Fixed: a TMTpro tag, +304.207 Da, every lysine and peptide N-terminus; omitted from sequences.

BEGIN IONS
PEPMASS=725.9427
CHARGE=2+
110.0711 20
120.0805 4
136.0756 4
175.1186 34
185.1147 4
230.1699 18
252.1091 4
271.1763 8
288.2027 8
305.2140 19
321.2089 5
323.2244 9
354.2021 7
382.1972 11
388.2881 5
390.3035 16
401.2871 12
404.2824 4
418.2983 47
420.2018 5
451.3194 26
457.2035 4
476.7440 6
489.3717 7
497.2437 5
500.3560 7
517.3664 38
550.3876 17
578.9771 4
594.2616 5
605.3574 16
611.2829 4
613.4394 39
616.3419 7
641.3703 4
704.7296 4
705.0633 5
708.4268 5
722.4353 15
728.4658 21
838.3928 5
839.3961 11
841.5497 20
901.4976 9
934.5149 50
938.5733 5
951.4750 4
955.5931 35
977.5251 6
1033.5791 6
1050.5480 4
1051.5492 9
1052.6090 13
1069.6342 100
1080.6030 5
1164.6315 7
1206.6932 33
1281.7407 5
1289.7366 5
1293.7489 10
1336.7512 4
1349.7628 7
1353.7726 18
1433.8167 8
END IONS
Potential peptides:
1. LVPDGDVK, fairly confident
PTMs: only the fixed ones | Formula: C53[13C]14H113N11[15N]4O19 | Calculated mass: 1449.8688 Da | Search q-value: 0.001 | Protein's organism: Mus musculus | Observed mass: 1449.871 Da | Order not fixed by the main ion series: P3-D4, G5-D6
Peak identities: 305.2140 intact tag; 390.3035 a1; 418.2983 b1; 451.3194 y1; 489.3717 a2; 517.3664 b2; 550.3876 y2; 722.4353 y4; 901.4976 b6; 934.5149 y6; 1033.5791 y7

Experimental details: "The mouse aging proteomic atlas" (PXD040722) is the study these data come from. The biological source of the sample is Mus musculus. Sample conditions: strain: C57BL/6J; genotype: wild type; mixed in run: ages 6, 15, 24 and 30 months. Proteins were proteolysed with trypsin. Instrument: Orbitrap Fusion Lumos.